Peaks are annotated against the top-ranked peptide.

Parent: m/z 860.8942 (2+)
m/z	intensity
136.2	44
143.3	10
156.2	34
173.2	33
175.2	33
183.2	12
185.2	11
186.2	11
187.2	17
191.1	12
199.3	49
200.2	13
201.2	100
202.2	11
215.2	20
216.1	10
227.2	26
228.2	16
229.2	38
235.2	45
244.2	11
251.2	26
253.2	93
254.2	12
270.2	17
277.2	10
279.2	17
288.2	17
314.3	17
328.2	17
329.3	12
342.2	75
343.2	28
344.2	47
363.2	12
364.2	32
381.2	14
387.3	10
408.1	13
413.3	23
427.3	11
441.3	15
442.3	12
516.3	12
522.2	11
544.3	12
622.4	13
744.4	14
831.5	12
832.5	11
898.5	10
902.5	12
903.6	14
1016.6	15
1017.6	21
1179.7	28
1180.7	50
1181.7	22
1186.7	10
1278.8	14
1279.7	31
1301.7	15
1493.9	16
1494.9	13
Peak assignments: imm Y 136.2; y1 156.2; a2 201.2; b2 229.2; y2-H2O 235.2; y2 253.2; b3 344.2; y3-H2O 363.2; y3-NH3 364.2; y3 381.2; y4 544.3; y6 744.4; b7-H2O 831.5
Leading candidate: DIDYENVQSLYQPH (almost certain)
Modifications: none
Bonds covered: 7 of 13
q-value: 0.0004
Source protein: Hexamerin 110 (Hex110, A0A7M6UMR7)
Organism: Apis mellifera
Observed mass: 1719.774 Da
Order not fixed by the main ion series: D1-I2, Y4-Q8, S9-L10

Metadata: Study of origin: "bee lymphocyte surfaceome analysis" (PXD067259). Organism: Apis mellifera. The digestion used trypsin. Data were collected with HCD fragmentation on Orbitrap Exploris 240. Fragment m/z values are accurate only to about 0.5.